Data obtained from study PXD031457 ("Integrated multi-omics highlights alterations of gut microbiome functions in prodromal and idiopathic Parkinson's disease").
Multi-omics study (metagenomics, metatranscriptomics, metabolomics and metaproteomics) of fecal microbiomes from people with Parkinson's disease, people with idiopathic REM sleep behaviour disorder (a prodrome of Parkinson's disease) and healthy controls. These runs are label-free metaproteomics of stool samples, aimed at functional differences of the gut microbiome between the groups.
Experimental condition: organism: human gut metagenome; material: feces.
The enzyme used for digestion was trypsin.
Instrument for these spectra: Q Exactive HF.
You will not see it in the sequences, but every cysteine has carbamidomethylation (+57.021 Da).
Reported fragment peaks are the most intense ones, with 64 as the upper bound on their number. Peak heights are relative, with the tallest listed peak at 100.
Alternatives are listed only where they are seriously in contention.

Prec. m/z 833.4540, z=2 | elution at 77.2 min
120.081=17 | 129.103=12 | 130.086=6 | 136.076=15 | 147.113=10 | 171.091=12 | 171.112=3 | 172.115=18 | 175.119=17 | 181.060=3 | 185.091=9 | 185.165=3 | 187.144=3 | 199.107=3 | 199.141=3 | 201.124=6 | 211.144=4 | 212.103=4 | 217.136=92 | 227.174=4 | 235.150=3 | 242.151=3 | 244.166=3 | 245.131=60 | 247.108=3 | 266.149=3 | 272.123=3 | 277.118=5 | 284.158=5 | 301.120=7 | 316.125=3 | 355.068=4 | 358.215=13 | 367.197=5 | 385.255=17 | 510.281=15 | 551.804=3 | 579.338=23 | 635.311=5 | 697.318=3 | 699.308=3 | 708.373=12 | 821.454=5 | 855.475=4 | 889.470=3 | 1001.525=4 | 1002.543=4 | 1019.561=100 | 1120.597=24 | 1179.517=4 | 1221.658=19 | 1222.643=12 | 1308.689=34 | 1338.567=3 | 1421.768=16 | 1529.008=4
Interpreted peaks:
m/z 175.12: y1 +R
m/z 385.26: y3 +PI
m/z 579.34: y5 +GH
m/z 708.37: y6 +E
m/z 821.45: y7 +I
m/z 1019.56: y9 +PT
m/z 510.28: y9(2+)
m/z 1120.60: y10 +T
m/z 1221.66: y11 +T
m/z 1308.69: y12 +S
m/z 1421.77: y13 +L
m/z 245.13: b2 +MI
m/z 358.22: b3 +L
m/z 1002.54: y9-NH3
m/z 551.80: y10-H2O(2+)
m/z 217.14: a2
m/z 171.11: internal TP-CO
m/z 199.11: internal TP
m/z 201.12: internal LS
m/z 211.14: internal PI
m/z 227.17: internal IL
m/z 635.31: internal PTIEGH
m/z 1222.64: y11 13C
Top hit: MILSTTPTIEGHPIR (prob. 0.99)
Calculated mass: 1664.8920 Da; Bond coverage: 10 of 14; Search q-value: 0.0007; Precursor neutral mass: 1664.893 Da